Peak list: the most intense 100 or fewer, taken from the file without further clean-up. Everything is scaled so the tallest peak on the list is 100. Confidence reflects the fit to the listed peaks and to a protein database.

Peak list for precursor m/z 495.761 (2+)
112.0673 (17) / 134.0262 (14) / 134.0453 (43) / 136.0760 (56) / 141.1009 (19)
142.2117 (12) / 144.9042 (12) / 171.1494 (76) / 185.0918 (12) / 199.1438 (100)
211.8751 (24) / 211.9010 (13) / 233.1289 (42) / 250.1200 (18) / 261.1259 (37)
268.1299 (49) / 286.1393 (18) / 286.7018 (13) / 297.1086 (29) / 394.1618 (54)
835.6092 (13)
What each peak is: 134.05 y1+ | 297.11 y2+ | 394.16 y3+ | 199.14 b2+ | 171.15 a2+ | 185.09 internal PS | 233.13 internal PY-CO | 261.13 internal PY | 268.13 internal PST-H2O | 286.14 internal PST | 136.08 Imm-Y
ID: VVIPSTPYD
Reliability: near certain
Modifications: none; Elemental formula: C46H71N9O15; Monoisotopic mass: 989.5070 Da; Share of listed intensity explained: 77%; Bonds covered: 4 of 8; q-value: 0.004; Protein: Pyruvate dehydrogenase E1 component subunit beta (pdhB, P21882); Location: 145-153; Neutral mass: 989.507 Da; Peptide ends: one end was not made by the enzyme; Residues whose order the peaks leave open: I3-T6

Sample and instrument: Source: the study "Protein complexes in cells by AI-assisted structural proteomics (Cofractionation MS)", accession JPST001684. Species: Bacillus subtilis subsp. subtilis str. 168. Enzyme used for proteolysis: trypsin. Acquired on Q Exactive.